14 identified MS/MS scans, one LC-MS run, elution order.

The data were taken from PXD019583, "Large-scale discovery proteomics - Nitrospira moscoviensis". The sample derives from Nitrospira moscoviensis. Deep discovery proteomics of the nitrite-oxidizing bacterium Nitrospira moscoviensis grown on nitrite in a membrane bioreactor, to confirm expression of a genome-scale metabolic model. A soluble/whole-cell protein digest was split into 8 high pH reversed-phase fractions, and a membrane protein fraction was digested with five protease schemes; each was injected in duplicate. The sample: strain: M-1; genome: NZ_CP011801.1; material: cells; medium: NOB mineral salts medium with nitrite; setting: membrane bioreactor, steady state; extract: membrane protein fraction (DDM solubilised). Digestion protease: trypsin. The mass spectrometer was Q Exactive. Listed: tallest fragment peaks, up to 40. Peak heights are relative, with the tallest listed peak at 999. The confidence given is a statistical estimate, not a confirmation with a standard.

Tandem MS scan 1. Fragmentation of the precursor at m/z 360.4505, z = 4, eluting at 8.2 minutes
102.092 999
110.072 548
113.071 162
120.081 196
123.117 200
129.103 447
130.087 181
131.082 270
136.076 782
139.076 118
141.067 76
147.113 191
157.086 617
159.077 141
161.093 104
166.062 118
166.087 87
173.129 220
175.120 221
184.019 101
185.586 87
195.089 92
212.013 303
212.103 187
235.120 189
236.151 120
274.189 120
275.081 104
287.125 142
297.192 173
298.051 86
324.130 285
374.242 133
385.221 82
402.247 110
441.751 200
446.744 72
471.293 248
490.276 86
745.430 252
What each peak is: 175.120 -> y1; 274.189 -> y2; 402.247 -> y3; 745.430 -> y7; 441.751 -> y8^2; 490.276 -> y9^2; 159.077 -> b2; 385.221 -> y3-17; 141.067 -> b2-18; 131.082 -> a2; 110.072 -> imm(H)
Sequences that fit:
  GTTSLPHGTGKQVR (almost certain, 99%)
Chemical formula: C60H103N21O20 | Precursor error: +2.8 ppm | Cleavages seen: 7 of 13 | Species: Nitrospira moscoviensis

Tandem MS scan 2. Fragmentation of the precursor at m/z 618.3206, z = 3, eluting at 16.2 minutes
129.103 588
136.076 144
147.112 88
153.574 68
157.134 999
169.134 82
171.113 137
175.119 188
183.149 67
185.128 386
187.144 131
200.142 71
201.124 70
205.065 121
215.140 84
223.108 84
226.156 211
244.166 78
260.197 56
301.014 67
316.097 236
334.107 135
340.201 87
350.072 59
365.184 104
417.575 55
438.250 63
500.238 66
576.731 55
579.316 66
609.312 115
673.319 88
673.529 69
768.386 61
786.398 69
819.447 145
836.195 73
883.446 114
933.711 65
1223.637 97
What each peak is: 147.112 -> y1; 365.184 -> y3; 673.319 -> y6; 786.398 -> y7; 883.446 -> y8; 185.128 -> b2; 129.103 -> y1-18; 201.124 -> y2-17; 609.312 -> y6-64; 819.447 -> y8-64; 157.134 -> a2; 316.097 -> internal-EGM[Oxidation]-18; 334.107 -> internal-EGM[Oxidation]
Sequences that fit:
  AIEGM[Oxidation]LPKNPLGNHM[Oxidation]AK (highly likely, 90%)
Chemical formula: C79H133N23O24S2 | Precursor error: +3.5 ppm | Cleavages seen: 6 of 16 | Species: Nitrospira moscoviensis

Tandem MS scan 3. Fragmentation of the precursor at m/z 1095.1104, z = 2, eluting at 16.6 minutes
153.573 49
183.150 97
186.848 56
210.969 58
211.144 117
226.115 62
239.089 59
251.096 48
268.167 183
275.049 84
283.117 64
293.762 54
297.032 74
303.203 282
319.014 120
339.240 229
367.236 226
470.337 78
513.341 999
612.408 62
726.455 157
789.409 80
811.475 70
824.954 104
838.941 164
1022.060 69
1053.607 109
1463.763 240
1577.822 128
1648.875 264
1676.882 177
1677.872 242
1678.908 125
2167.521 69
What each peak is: 303.203 -> y3; 513.341 -> y5; 612.408 -> y6; 726.455 -> y7; 811.475 -> b7; 1053.607 -> b9; 1463.763 -> b13; 1577.822 -> b14; 789.409 -> b14^2; 1676.882 -> b15; 838.941 -> b15^2; 1022.060 -> b19^2; 1648.875 -> a15; 183.150 -> internal-PI-28; 211.144 -> internal-PI; 268.167 -> internal-PIG; 367.236 -> internal-VPIG; 1677.872 -> b15 M+1
Sequences that fit:
  VADKQIRIEGHTDNVPIGVK (highly likely, 90%)
Chemical formula: C95H161N29O30 | Precursor error: +4.5 ppm | Cleavages seen: 7 of 19 | Species: Nitrospira moscoviensis

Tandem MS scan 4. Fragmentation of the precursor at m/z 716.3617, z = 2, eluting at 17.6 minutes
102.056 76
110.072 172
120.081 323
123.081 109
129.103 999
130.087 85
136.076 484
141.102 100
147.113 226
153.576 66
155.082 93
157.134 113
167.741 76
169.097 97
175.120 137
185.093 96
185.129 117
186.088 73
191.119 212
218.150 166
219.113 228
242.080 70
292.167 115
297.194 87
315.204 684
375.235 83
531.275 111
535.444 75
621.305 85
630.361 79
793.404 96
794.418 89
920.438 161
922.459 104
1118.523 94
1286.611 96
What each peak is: 147.113 -> y1; 218.150 -> y2; 315.204 -> y3; 531.275 -> y5; 793.404 -> y7; 922.459 -> y8; 219.113 -> b2; 129.103 -> y1-18; 130.087 -> y1-17; 297.194 -> y3-18; 621.305 -> b5-18; 191.119 -> a2; 141.102 -> internal-PA-28; 169.097 -> internal-PA; 292.167 -> internal-YK; 102.056 -> imm(E); 120.081 -> imm(F); 136.076 -> imm(Y)
Sequences that fit:
  FAYKEYVSEPAK (almost certain, 99%)
Chemical formula: C68H98N14O20 | Precursor error: +0.5 ppm | Cleavages seen: 7 of 11 | Species: Nitrospira moscoviensis

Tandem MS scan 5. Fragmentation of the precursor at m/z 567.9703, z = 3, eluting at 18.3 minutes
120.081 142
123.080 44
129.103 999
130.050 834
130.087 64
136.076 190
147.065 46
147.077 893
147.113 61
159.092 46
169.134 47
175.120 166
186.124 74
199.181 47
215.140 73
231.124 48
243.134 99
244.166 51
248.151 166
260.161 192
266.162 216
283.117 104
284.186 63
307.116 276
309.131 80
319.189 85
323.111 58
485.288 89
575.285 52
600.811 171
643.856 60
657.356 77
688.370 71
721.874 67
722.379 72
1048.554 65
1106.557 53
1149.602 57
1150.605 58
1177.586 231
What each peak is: 147.077 -> y1; 260.161 -> y2; 266.162 -> b2; 600.811 -> b10^2; 657.356 -> b11^2; 721.874 -> b12^2; 130.050 -> y1-17; 243.134 -> y2-17; 248.151 -> b2-18; 319.189 -> b3-18; 215.140 -> internal-TL; 136.076 -> imm(Y); 722.379 -> b12^2 M+1
Sequences that fit:
  HKATTLDRYNLELQ (highly likely, 90%)
Chemical formula: C74H120N22O24 | Precursor error: +2.6 ppm | Cleavages seen: 5 of 13 | Species: Nitrospira moscoviensis

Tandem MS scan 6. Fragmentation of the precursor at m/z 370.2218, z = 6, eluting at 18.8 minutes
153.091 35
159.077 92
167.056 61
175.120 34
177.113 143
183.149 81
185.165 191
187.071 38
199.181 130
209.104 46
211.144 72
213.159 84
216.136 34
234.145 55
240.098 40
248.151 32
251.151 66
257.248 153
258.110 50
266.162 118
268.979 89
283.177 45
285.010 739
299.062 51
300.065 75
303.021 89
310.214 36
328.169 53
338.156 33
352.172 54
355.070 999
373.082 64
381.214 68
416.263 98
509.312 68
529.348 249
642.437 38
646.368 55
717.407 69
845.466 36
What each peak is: 234.145 -> y2; 381.214 -> y3; 509.312 -> y4; 646.368 -> y5; 717.407 -> y6; 845.466 -> y7; 216.136 -> y2-18; 199.181 -> a2
Sequences that fit:
  ILGTGELHKPLVIQAHKFSK (highly likely, 90%)
Chemical formula: C103H170N28O26 | Precursor error: +1.4 ppm | Cleavages seen: 6 of 19 | Species: Nitrospira moscoviensis

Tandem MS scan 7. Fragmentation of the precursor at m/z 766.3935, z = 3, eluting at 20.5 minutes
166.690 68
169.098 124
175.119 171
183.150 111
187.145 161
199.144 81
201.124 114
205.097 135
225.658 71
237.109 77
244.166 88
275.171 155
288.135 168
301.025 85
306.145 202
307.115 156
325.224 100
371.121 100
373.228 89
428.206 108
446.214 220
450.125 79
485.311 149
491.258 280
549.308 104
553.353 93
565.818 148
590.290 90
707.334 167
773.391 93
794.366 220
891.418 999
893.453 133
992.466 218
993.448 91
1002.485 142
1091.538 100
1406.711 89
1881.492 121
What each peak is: 175.119 -> y1; 491.258 -> y4; 707.334 -> y6; 794.366 -> y7; 891.418 -> y8; 446.214 -> y8^2; 992.466 -> y9; 1091.538 -> y10; 205.097 -> b2; 306.145 -> b3; 288.135 -> b3-18; 201.124 -> internal-VT
Sequences that fit:
  FGTIKSRVEGMVTPSTDQSTR (highly likely, 90%)
Chemical formula: C96H161N29O34S | Precursor error: +4.6 ppm | Cleavages seen: 9 of 20 | Species: Nitrospira moscoviensis

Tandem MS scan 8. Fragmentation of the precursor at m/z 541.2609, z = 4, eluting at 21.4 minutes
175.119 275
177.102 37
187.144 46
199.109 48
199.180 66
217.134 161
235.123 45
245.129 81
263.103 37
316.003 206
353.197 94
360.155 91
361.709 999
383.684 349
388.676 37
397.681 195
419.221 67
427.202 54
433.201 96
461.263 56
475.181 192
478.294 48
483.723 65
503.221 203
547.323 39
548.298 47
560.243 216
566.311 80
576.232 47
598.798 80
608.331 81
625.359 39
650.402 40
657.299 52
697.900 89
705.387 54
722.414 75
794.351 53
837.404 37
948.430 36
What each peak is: 175.119 -> y1; 478.294 -> y3; 625.359 -> y4; 722.414 -> y5; 361.709 -> y5^2; 419.221 -> y6^2; 598.798 -> y9^2; 503.221 -> b5; 560.243 -> b6; 657.299 -> b7; 794.351 -> b8; 397.681 -> b8^2; 433.201 -> b9^2; 483.723 -> b10^2; 461.263 -> y3-17; 608.331 -> y4-17; 705.387 -> y5-17; 353.197 -> y5-17^2; 388.676 -> b8-18^2; 948.430 -> b10-18; 199.109 -> internal-TP; 217.134 -> internal-PF-28; 245.129 -> internal-PF; 263.103 -> internal-FD; 360.155 -> internal-PFD; 475.181 -> internal-PFDD; 548.298 -> internal-PFFR
Sequences that fit:
  SGRSDGPHATPFDDPFFRR (almost certain, 99%)
Chemical formula: C95H136N30O29 | Precursor error: +2.6 ppm | Cleavages seen: 11 of 18 | Species: Nitrospira moscoviensis

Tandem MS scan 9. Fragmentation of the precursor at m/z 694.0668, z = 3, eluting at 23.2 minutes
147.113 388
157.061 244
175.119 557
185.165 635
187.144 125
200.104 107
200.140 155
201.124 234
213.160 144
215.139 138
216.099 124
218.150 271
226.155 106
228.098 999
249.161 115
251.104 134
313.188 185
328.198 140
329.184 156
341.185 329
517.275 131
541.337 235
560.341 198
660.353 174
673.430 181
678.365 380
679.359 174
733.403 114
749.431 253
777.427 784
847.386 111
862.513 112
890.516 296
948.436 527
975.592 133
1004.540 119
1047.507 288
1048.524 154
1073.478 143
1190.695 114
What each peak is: 147.113 -> y1; 218.150 -> y2; 560.341 -> y5; 673.430 -> y6; 975.592 -> y9; 1190.695 -> y11; 678.365 -> b6; 777.427 -> b7; 890.516 -> b8; 1004.540 -> b9; 200.140 -> y2-18; 201.124 -> y2-17; 328.198 -> y3-18; 329.184 -> y3-17; 660.353 -> b6-18; 749.431 -> a7; 862.513 -> a8; 313.188 -> internal-IQA
Sequences that fit:
  SRVFSTVINTSSKLTIQAK (almost certain, 99%)
Chemical formula: C91H158N26O29 | Precursor error: +4.7 ppm | Cleavages seen: 9 of 18 | Species: Nitrospira moscoviensis

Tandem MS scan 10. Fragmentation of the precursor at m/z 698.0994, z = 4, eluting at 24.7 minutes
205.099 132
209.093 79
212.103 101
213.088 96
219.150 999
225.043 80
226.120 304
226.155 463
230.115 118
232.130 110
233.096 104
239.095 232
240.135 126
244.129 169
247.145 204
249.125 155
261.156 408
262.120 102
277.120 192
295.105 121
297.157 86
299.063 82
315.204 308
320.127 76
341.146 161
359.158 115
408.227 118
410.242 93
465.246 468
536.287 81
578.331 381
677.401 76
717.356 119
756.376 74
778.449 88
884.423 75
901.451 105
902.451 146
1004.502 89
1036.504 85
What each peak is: 261.156 -> y2; 408.227 -> y3; 465.246 -> y4; 578.331 -> y5; 677.401 -> y6; 778.449 -> y7; 1036.504 -> y17^2; 247.145 -> b2; 244.129 -> y2-17; 1004.502 -> y17-64^2; 219.150 -> a2; 205.099 -> internal-GF; 212.103 -> internal-TQ-18; 230.115 -> internal-TQ; 249.125 -> internal-FE-28; 262.120 -> internal-FN; 277.120 -> internal-FE; 341.146 -> internal-ETQ-18; 359.158 -> internal-ETQ
Sequences that fit:
  VFETQIHGKRFEM[Oxidation]YNDTVLGFNK (highly likely, 90%)
Chemical formula: C126H189N33O37S | Precursor error: +1.5 ppm | Cleavages seen: 8 of 22

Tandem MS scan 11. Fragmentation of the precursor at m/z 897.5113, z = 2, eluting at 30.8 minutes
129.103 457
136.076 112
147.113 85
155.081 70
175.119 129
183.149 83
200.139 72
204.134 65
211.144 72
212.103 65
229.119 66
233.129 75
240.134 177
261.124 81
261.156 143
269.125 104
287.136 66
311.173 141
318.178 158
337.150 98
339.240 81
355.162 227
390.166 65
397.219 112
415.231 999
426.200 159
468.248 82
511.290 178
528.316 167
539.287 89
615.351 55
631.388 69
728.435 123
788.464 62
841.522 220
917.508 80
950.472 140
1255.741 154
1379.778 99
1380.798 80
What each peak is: 147.113 -> y1; 204.134 -> y2; 261.156 -> y3; 318.178 -> y4; 415.231 -> y5; 528.316 -> y6; 788.464 -> y8; 917.508 -> y9; 1255.741 -> y12; 240.134 -> b2; 355.162 -> b3; 468.248 -> b4; 539.287 -> b5; 1379.778 -> b12; 129.103 -> y1-18; 511.290 -> y6-17; 337.150 -> b3-18; 155.081 -> internal-PG; 183.149 -> internal-PL-28; 211.144 -> internal-PL; 212.103 -> internal-PGG; 229.119 -> internal-DL; 269.125 -> internal-PGGG; 339.240 -> internal-PLK; 615.351 -> internal-PLKEF; 728.435 -> internal-PLKEFI
Sequences that fit:
  [Gln->pyro-Glu]-QKDLAPLKEFILPGGGK (almost certain, 99%)
Chemical formula: C84H136N20O23 | Precursor error: -0.4 ppm | Cleavages seen: 12 of 16 | Species: Nitrospira moscoviensis

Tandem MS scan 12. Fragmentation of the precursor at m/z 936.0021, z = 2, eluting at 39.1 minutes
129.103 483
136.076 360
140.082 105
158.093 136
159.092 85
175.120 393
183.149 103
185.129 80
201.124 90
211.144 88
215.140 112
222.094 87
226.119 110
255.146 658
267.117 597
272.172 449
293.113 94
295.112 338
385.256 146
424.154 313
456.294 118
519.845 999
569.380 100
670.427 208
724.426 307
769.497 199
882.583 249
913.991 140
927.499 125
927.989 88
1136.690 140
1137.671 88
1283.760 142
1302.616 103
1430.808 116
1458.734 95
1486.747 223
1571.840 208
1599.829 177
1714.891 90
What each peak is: 175.120 -> y1; 272.172 -> y2; 385.256 -> y3; 456.294 -> y4; 569.380 -> y5; 670.427 -> y6; 769.497 -> y7; 882.583 -> y8; 519.845 -> y9^2; 724.426 -> y12^2; 295.112 -> b2; 424.154 -> b3; 1302.616 -> b10; 1486.747 -> b12; 1599.829 -> b13; 158.093 -> y1-17; 255.146 -> y2-17; 1136.690 -> y10-17; 1283.760 -> y11-17; 1430.808 -> y12-17; 267.117 -> a2; 1571.840 -> a13; 183.149 -> internal-LP-28; 185.129 -> internal-LA; 201.124 -> internal-VT; 211.144 -> internal-LP; 215.140 -> internal-TL; 293.113 -> internal-YE; 136.076 -> imm(Y)
Sequences that fit:
  MYEFFDRLVTLALPR (almost certain, 99%)
Chemical formula: C88H135N21O22S | Precursor error: +4.6 ppm | Cleavages seen: 11 of 14 | Species: Nitrospira moscoviensis

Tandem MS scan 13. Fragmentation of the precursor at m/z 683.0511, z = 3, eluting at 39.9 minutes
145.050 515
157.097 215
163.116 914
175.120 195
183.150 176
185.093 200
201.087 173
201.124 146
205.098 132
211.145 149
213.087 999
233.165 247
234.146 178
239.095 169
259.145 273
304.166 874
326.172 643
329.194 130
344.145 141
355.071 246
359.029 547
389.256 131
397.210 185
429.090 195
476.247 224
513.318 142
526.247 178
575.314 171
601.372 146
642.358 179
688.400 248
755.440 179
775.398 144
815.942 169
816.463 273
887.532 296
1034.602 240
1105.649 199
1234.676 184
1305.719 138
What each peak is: 234.146 -> y2; 476.247 -> y4; 575.314 -> y5; 688.400 -> y6; 887.532 -> y8; 1034.602 -> y9; 1105.649 -> y10; 1234.676 -> y11; 1305.719 -> y12; 815.942 -> y15^2; 157.097 -> b2; 304.166 -> b3; 326.172 -> internal-LPD; 397.210 -> internal-PDIA
Sequences that fit:
  VGFLPDIAEAFAKLVNQSK (almost certain, 99%)
Chemical formula: C95H151N23O27 | Precursor error: +8.0 ppm | Cleavages seen: 12 of 18 | Species: Nitrospira moscoviensis

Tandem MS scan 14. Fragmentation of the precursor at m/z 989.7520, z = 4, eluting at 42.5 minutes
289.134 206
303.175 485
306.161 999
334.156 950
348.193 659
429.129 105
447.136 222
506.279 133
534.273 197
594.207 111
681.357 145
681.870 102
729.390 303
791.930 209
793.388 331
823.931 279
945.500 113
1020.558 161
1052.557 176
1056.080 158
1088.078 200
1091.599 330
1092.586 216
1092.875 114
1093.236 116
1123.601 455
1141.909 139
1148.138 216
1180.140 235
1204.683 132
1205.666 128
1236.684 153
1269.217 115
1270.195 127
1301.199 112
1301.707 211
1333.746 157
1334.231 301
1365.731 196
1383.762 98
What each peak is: 303.175 -> y2; 793.388 -> y6; 681.357 -> y11^2; 823.931 -> y14^2; 945.500 -> y16^2; 1052.557 -> y18^2; 1088.078 -> y19^2; 1123.601 -> y20^2; 1180.140 -> y21^2; 1236.684 -> y22^2; 1301.199 -> y23^2; 1365.731 -> y24^2; 348.193 -> b3; 534.273 -> b4; 729.390 -> y6-64; 791.930 -> y14-64^2; 1020.558 -> y18-64^2; 1056.080 -> y19-64^2; 1091.599 -> y20-64^2; 1148.138 -> y21-64^2; 1204.683 -> y22-64^2; 506.279 -> a4; 447.136 -> internal-SEDD; 1301.707 -> y23^2 M+1
Sequences that fit:
  TVFWFSEDDVEELLAATLKDGIDRLIADTM[Oxidation]IEQR (highly likely, 90%)
Chemical formula: C175H275N43O59S | Precursor error: +5.8 ppm | Cleavages seen: 14 of 33 | Species: Nitrospira moscoviensis